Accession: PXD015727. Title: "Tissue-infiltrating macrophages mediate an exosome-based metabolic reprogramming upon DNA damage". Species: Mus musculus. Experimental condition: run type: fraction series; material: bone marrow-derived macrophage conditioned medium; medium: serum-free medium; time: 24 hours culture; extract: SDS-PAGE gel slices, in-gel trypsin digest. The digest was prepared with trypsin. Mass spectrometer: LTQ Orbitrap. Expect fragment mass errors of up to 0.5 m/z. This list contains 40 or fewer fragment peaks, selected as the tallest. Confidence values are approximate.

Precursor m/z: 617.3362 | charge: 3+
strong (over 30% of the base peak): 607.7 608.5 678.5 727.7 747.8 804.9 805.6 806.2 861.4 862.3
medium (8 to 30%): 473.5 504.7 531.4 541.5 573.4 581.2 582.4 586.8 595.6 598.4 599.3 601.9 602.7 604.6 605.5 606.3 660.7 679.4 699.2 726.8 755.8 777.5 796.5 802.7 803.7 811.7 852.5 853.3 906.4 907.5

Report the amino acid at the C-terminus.
Lysine, symbol K.

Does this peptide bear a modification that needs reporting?
No, nothing to report.

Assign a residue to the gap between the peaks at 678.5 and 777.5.
Observed difference: 99.0. Matching residue: valine (V). Residue mass: 99.1.

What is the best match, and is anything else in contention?
* KIDASKSVDEVFGEVVK (confidence 0.99)

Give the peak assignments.
861.4 -> y16(2+); 804.9 -> y15(2+); 678.5 -> y6; 747.8 -> y14(2+); 906.4 -> y8; 531.4 -> y5; 586.8 -> b11(2+); 777.5 -> y7; 679.4 -> y6 isotope; 852.5 -> b16(2+) or y16-18(2+); 660.7 -> b12(2+); 604.6 -> y11(2+)

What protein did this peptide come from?
UMP-CMP kinase (Cmpk1, Q9DBP5), residues 174 to 190.

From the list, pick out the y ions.
y5, y6, y7, y8, y11, y14, y15 and y16.

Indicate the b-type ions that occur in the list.
b11 and b12.